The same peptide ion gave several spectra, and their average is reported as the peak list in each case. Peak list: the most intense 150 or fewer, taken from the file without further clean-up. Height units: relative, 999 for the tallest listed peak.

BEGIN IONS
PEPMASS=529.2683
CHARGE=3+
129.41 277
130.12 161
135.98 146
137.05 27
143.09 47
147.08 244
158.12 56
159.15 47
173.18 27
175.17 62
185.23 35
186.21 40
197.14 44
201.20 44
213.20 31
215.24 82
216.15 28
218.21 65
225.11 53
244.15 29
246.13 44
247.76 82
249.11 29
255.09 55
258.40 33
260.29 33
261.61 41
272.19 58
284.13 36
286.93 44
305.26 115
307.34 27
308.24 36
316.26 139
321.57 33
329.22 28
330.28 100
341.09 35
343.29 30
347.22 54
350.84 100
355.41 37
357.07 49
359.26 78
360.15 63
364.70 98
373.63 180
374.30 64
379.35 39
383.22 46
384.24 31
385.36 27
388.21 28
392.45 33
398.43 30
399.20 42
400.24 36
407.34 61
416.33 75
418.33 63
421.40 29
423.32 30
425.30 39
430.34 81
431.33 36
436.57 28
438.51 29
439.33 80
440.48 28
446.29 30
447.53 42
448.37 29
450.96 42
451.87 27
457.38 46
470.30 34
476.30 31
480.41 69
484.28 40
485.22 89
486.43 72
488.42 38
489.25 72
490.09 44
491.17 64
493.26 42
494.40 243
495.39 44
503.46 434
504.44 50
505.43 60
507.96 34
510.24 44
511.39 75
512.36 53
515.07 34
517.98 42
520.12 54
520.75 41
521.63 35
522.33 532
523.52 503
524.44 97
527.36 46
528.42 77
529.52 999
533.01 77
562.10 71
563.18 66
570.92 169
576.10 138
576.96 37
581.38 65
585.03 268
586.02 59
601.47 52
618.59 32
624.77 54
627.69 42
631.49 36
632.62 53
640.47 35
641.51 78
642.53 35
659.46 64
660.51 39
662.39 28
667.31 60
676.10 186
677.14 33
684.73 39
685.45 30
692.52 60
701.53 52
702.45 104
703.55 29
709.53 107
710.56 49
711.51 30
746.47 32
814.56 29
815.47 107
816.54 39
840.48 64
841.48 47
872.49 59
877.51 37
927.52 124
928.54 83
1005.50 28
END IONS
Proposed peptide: DRLHHSMQYLSAK, 99%
Elemental formula: C68H108N22O20S
Calculated mass: 1584.7831 Da
Intensity explained: 31%
Order taken from the database: D1-R2
Peak identities: y(1)-NH3+ (130.12); y(1)+ (147.08); y(2)-NH3+ (201.20); y(2)+ (218.21); a(2)+ (244.15); b(2)+ (272.19); y(3)+ (305.26); b(6)++ (373.63); y(4)+ (418.33); b(7)++ or y(11)+++ (439.33); b(8)-H2O++ or a(4)+ (494.40); b(8)++ (503.46); b(4)+ (522.33); y(9)++ (533.01); y(5)+ (581.38); b(9)++ (585.03); y(10)++ (601.47); b(10)++ (641.51); b(5)+ (659.46); b(11)-H2O++ (676.10); y(6)+ (709.53); y(6)+ isotope (710.56); b(6)+ (746.47); y(7)+ (840.48); b(7)+ (877.51); y(8)+ (927.52); y(8)+ isotope (928.54); b(8)+ (1005.50)

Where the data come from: The origin of the sample is Zea mays. Ion dissociation was performed by HCD. Low-resolution MS/MS; allow 0.5 m/z on fragment masses.